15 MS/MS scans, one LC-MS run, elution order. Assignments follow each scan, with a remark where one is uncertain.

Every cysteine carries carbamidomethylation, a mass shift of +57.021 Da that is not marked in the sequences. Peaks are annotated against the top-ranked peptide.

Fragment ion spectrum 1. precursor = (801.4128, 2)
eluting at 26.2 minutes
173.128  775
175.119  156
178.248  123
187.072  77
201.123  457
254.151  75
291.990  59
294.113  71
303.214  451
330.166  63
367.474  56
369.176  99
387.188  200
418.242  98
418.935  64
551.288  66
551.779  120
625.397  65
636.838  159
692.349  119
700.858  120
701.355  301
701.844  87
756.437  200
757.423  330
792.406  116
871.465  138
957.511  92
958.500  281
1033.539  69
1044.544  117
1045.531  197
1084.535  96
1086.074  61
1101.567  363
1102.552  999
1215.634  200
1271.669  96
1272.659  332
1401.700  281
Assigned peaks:
173.128 a2
175.119 y1
187.072 int(EG)
201.123 b2
303.214 y2
330.166 b3
369.176 b4-H2O
387.188 b4
418.242 y3
551.779 y10^2
636.838 y12^2
692.349 y13-H2O^2
701.355 y13^2
757.423 y6
792.406 precursor-H2O^2
871.465 y7
958.500 y8
1045.531 y9
1084.535 y10-H2O
1102.552 y10
1215.634 y11
1272.659 y12
1401.700 y13
Top hit: TVEGLGSSNPIEN[Deamidated]KR
Reliability: almost certain, 99%
Elemental formula: C66H112N20O26; Error: +3.4 ppm; Precursor neutral mass: 1600.811 Da

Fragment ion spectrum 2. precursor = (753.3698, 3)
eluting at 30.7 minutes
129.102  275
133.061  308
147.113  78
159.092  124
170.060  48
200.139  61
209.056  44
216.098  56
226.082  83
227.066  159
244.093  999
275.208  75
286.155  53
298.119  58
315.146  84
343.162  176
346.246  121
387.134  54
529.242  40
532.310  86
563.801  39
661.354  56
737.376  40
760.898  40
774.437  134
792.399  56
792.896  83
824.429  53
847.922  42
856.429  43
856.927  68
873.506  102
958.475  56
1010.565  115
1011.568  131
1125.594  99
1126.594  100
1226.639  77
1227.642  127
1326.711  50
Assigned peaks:
129.102 y1-H2O
147.113 y1
159.092 immonium W
200.139 int(AK)
216.098 a2
226.082 b2-H2O
227.066 b2-NH3
244.093 b2
275.208 y2
286.155 int(VW)
315.146 int(WQ)
343.162 b3
346.246 y3
529.242 b4
532.310 y5
661.354 y6
774.437 y7
792.399 y14-NH3^2
792.896 y14-NH3^2 isotope
856.429 y15-NH3^2
856.927 y15-NH3^2 isotope
873.506 y8
1010.565 y9
1011.568 y9 isotope
1125.594 y10
1126.594 y10 isotope
1226.639 y11
1227.642 y11 isotope
Top hit: DQVWQQM[Oxidation]VTN[Deamidated]HVLEADAKK as its M+1 isotope
Reliability: highly likely, 90%
Elemental formula: C97H153N27O33S; Precursor neutral mass: 2257.088 Da (M+1 peak)

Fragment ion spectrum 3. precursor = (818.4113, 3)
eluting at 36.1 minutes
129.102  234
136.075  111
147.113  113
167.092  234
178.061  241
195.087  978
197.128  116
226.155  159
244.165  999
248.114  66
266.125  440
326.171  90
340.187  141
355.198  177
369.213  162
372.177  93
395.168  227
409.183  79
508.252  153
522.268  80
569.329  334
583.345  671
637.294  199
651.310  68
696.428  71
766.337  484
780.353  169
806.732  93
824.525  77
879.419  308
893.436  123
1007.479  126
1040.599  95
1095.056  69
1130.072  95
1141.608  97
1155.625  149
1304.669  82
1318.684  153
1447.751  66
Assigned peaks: -
Top hit: no peptide assigned
Precursor neutral mass: 2452.212 Da

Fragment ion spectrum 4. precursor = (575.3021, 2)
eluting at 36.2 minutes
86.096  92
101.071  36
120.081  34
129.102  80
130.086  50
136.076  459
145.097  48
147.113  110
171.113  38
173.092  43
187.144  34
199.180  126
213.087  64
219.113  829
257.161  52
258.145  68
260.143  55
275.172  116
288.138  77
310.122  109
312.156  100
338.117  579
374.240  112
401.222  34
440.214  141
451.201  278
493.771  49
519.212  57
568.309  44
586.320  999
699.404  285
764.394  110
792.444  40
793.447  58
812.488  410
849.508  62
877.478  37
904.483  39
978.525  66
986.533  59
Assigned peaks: -
Top hit: no confident match
Precursor neutral mass: 1148.590 Da

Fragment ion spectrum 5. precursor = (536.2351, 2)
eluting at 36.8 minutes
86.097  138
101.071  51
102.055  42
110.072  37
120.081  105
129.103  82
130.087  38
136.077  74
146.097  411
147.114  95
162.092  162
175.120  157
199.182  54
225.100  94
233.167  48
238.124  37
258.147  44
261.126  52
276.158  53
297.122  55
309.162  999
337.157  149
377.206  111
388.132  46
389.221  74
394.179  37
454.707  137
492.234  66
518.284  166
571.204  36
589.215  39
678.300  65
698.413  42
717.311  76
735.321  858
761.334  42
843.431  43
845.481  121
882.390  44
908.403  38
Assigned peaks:
102.055 immonium E
120.081 immonium F
129.103 y1-H2O
130.087 y1-NH3
136.077 immonium Y
147.114 y1
162.092 a1
258.147 y2-H2O
276.158 y2
309.162 a2
337.157 b2
377.206 y3
394.179 b3
492.234 y4
678.300 y6
717.311 y7-H2O
735.321 y7
882.390 y8
Top hit: [Delta:H(2)C(2)]-YFGGEDTEK
Reliability: more likely than not, 70%
Precursor neutral mass: 1070.456 Da

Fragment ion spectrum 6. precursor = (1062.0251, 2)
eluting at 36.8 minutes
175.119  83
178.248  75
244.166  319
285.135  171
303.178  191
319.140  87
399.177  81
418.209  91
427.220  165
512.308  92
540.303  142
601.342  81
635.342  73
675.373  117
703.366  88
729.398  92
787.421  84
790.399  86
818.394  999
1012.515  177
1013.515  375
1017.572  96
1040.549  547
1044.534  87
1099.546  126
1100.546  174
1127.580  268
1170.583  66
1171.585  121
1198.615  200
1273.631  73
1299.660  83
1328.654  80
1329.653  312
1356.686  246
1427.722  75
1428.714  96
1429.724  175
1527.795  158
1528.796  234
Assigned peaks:
175.119 y1
303.178 y2
418.209 y3
787.421 y8
1013.515 y10
1100.546 y11
1171.585 y12
1329.653 y14
1428.714 y15
1527.795 y16
1528.796 y16 isotope
Top hit: SGSHVQVVGTASPEGGAALN[Deamidated]QR
Reliability: highly likely, 85%
Elemental formula: C87H143N29O33; Error: -2.2 ppm; Precursor neutral mass: 2122.036 Da

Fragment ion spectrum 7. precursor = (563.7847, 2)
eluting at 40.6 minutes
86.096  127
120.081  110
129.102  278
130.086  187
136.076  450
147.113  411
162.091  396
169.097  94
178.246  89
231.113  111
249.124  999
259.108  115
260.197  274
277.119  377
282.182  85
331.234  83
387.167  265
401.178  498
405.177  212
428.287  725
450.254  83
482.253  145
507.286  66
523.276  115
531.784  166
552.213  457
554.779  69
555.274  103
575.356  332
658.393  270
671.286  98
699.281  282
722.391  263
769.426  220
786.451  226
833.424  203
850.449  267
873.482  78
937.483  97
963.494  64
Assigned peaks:
86.096 immonium L/I
120.081 immonium F
129.102 y1-H2O
130.086 y1-NH3
136.076 immonium Y
147.113 y1
162.091 a1
169.097 int(PA)
249.124 a2
259.108 b2-H2O
260.197 y2
277.119 b2
282.182 int(PAL)
331.234 y3
387.167 b3-H2O
405.177 b3
428.287 y4
531.784 precursor-CH4SO^2
552.213 b4
554.779 precursor-H2O^2
555.274 precursor-NH3^2
575.356 y5
658.393 y6-CH4SO
671.286 a5
699.281 b5
722.391 y6
786.451 y7-CH4SO
833.424 y7-NH3
850.449 y7
873.482 y8-CH4SO
937.483 y8
Top hit: [Delta:H(2)C(2)]-YSQM[Oxidation]FPALK
Reliability: highly likely, 85%
Error: +1.8 ppm; Precursor neutral mass: 1125.555 Da

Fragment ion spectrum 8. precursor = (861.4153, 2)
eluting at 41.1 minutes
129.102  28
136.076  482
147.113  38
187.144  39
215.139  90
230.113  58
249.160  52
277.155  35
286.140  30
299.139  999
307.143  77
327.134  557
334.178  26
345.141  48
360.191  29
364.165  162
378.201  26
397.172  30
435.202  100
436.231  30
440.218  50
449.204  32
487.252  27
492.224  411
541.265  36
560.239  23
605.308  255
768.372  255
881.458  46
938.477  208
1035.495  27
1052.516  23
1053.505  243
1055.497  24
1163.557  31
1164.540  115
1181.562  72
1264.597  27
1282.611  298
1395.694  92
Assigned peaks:
129.102 y1-H2O
136.076 immonium Y
147.113 y1
187.144 int(IT-CO)
215.139 int(IT)
230.113 int(TQ)
249.160 int(YI-CO)
277.155 int(YI)
286.140 int(N[Deamidated]GL)
299.139 a2
307.143 y2
327.134 b2
334.178 int(GLY)
345.141 int(TQN[Deamidated])
360.191 int(YIT-H2O)
364.165 y3
378.201 int(YIT)
435.202 y4
440.218 b3
449.204 int(N[Deamidated]GLY)
492.224 y5
541.265 b4
605.308 y6
768.372 y7
881.458 y8
938.477 y9
1053.505 y10
1164.540 y11-NH3
1181.562 y11
1264.597 y12-H2O
1282.611 y12
1395.694 y13
Top hit: YYITQN[Deamidated]GLYLGAGCK
Reliability: almost certain, 99%
Elemental formula: C78H116N18O24S; Error: +1.7 ppm; Precursor neutral mass: 1720.816 Da

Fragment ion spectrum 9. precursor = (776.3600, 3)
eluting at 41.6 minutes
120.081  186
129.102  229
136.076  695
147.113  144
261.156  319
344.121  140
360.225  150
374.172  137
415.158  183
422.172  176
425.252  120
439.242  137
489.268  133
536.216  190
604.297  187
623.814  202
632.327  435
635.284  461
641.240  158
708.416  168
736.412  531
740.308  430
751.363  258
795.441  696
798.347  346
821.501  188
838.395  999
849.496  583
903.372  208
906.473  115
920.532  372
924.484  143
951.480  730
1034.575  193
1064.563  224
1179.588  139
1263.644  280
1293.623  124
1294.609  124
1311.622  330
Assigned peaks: -
Top hit: no confident match
Precursor neutral mass: 2326.058 Da

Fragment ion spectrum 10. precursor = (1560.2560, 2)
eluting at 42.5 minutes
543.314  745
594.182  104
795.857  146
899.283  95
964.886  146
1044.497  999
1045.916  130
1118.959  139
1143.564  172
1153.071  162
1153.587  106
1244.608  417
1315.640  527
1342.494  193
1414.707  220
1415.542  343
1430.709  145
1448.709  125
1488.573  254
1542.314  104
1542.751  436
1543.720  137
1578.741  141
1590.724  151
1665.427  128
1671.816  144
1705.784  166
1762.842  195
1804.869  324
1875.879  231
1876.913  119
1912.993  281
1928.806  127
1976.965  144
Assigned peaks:
543.314 y5
1044.497 y10
1143.564 y11
1153.071 y21^2
1244.608 y12
1315.640 y13
1414.707 y14
1448.709 b13
1542.751 y15
1671.816 y16
1705.784 b15
1804.869 b16
1875.879 b17
1912.993 y18
1976.965 b18
Top hit: E[Methyl]SAEIVGDNYDKIEQVATVSANNDPEIGK
Reliability: less likely, 15%
Next best: ESAE[Methyl]IVGDNYDKIEQVATVSANNDPEIGK - less likely, 15%
These differ only in where the modification sits.
Precursor neutral mass: 3118.497 Da

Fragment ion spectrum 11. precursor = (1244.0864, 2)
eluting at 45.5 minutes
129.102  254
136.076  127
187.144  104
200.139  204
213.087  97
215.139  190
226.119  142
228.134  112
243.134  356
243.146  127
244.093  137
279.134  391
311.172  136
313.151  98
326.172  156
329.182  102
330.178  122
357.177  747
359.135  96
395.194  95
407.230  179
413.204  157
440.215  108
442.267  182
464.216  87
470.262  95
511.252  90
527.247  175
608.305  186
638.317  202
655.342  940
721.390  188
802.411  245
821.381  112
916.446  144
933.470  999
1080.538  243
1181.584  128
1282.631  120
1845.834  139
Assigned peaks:
136.076 immonium Y
200.139 int(NI-CO)
213.087 int(PD)
215.139 a2
228.134 int(NI)
243.134 b2
243.146 int(NK)
244.093 int(EN)
279.134 y2
326.172 int(PDL)
329.182 a3
330.178 int(SNK)
357.177 b3
407.230 y3
413.204 int(PDLS)
442.267 a4
470.262 b4
527.247 int(PDLSN)
608.305 y5
655.342 int(PDLSNK)
721.390 y6
916.446 y8-NH3
933.470 y8
1080.538 y9
1181.584 y10
1282.631 y11
1845.834 y16
Top hit: LENITAGNNDYTTFPDLSNKPY
Reliability: almost certain, 99%
Elemental formula: C110H163N27O39; Error: -0.8 ppm; Precursor neutral mass: 2486.158 Da

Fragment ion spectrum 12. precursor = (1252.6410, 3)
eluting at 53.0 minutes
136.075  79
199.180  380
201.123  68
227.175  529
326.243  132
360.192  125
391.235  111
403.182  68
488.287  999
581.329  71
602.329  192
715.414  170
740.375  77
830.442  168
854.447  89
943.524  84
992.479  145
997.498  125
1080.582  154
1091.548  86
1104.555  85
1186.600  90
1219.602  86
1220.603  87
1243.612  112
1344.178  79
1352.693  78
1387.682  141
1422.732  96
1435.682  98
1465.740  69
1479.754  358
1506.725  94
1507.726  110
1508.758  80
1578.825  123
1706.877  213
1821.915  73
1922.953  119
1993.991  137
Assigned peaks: -
Top hit: none found
Precursor neutral mass: 3754.901 Da

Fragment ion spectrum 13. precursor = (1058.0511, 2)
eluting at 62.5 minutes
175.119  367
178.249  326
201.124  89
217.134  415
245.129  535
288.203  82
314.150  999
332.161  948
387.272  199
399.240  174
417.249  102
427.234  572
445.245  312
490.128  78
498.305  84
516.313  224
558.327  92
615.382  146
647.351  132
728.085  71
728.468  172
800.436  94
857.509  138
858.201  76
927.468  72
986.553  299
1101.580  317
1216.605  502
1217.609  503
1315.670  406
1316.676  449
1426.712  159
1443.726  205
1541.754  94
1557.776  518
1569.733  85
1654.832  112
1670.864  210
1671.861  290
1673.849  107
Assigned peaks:
175.119 y1
201.124 int(SI)
217.134 a2
245.129 b2
288.203 y2
314.150 b3-H2O
332.161 b3
387.272 y3
417.249 a4
427.234 b4-H2O
445.245 b4
498.305 y4-H2O
516.313 y4
558.327 b5
615.382 y5
728.468 y6
800.436 b7
857.509 y7
986.553 y8
1101.580 y9
1216.605 y10
1217.609 y10 isotope
1315.670 y11
1316.676 y11 isotope
1426.712 y12-NH3
1443.726 y12
1557.776 y13
1670.864 y14
1671.861 y14 isotope
Top hit: [Delta:H(2)C(2)]-AFSILNQVDDEELVEVIR
Reliability: highly likely, 85%
Error: -0.9 ppm; Precursor neutral mass: 2114.088 Da

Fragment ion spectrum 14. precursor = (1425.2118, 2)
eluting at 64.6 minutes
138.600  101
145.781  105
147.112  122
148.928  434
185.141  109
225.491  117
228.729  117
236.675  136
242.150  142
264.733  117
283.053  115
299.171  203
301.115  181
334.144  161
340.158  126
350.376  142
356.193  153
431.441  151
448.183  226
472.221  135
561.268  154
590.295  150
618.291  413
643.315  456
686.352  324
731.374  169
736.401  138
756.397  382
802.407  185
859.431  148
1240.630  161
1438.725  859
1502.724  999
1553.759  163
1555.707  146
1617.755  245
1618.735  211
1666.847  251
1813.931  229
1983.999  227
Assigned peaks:
147.112 y1
242.150 int(AGI)
299.171 int(GAGI)
301.115 int(DGAG)
334.144 int(LGM[Dioxidation])
472.221 b5-H2O
561.268 b6
590.295 a7
618.291 b7
643.315 y5
731.374 b8
756.397 y6
802.407 b9
859.431 b10
1240.630 y11-CH4SO
1438.725 y13-CH4SO
1502.724 y13
1553.759 y14-CH4SO
1617.755 y14
1666.847 y15-CH4SO
Top hit: AVFDGAGIAGLFIDPTSSNM[Oxidation]ILGM[Dioxidation]IYK
Reliability: less likely, 35%
Precursor neutral mass: 2848.409 Da

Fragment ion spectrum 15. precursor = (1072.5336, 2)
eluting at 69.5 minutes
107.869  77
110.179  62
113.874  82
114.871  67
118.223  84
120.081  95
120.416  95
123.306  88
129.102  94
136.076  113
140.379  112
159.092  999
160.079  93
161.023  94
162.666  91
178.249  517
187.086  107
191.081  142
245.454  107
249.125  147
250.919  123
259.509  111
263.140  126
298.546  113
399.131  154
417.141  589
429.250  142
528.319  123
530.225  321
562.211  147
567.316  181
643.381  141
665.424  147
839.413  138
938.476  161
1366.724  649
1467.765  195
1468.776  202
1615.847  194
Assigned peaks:
120.081 immonium F
129.102 y1-H2O
136.076 immonium Y
159.092 immonium W
249.125 int(FT)
399.131 b3-H2O
417.141 b3
429.250 int(PFIA)
528.319 int(PFIAV)
530.225 b4
567.316 y5
839.413 y7
938.476 y8
1366.724 y12
1467.765 y13
1468.776 y13 isotope
Top hit: DDWLFTPFIAVE[Methyl]EGSIYK
Reliability: less likely, 20%
Next best: DDWLFTPFIAVEE[Methyl]GSIYK - less likely, 20%
These differ only in where the modification sits.
Precursor neutral mass: 2143.053 Da

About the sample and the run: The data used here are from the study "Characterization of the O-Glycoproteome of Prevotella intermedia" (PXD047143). Origin (species): Prevotella intermedia ATCC 25611 = DSM 20706. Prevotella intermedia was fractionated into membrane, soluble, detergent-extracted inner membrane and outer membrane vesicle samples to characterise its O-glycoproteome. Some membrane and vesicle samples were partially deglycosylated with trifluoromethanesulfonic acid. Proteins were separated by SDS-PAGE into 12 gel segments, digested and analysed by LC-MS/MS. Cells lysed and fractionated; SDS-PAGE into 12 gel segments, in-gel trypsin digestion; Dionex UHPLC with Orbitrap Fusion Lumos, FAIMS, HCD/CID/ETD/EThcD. Sample details: strain: ATCC 25611. Proteolysis was carried out with trypsin. Spectra were acquired on Orbitrap Fusion Lumos.